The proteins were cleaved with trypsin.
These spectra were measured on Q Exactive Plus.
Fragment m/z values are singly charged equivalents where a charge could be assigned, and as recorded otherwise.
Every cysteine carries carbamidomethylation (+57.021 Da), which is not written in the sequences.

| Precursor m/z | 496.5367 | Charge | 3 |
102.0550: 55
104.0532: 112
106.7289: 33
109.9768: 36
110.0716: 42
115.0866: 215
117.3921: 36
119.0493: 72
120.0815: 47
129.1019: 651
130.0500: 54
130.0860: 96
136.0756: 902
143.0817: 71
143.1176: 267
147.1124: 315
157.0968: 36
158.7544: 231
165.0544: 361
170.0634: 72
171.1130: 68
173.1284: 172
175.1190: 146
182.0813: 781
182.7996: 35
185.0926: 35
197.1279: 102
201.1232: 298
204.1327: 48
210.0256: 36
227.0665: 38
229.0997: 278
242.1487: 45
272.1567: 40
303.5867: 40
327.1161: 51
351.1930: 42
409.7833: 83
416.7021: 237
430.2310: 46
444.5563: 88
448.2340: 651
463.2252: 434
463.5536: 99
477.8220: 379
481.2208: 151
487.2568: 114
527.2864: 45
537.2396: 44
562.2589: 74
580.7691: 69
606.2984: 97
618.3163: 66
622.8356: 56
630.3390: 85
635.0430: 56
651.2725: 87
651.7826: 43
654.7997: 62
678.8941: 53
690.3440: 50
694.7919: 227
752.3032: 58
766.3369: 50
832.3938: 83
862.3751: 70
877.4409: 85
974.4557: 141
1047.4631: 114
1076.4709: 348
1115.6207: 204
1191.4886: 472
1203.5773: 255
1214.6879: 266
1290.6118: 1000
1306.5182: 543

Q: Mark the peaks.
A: {"y1 +Y": 182.08, "b5": 630.34, "b7 +SD": 832.39, "b7^2": 416.70, "b8^2 +E": 481.22, "b9 +D": 1076.47, "b10 +D": 1191.49, "b11 +D": 1306.52, "imm E": 102.06, "imm M": 104.05, "imm Y": 136.08}

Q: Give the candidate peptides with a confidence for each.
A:
1) RKVMDSDEDDDY | 99%